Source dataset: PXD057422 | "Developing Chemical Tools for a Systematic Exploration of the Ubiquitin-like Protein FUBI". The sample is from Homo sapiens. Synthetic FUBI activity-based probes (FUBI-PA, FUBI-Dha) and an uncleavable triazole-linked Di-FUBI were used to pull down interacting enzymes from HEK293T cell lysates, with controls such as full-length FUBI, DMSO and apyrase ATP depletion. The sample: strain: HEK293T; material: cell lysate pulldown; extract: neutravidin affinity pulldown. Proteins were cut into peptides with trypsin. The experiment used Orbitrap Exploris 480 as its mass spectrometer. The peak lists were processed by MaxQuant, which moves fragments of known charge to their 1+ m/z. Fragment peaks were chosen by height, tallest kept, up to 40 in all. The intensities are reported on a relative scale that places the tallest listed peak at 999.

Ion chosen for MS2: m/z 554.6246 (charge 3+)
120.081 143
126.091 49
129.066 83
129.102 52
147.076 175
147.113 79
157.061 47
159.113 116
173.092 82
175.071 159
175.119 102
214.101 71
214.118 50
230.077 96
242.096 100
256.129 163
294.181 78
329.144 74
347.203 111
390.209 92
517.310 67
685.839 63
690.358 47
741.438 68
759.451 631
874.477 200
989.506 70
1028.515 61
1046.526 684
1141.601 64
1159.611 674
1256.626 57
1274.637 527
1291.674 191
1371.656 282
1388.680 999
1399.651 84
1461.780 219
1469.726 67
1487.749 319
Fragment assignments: -
Possible peptides: no peptide assigned
Measured neutral mass: 1660.852 Da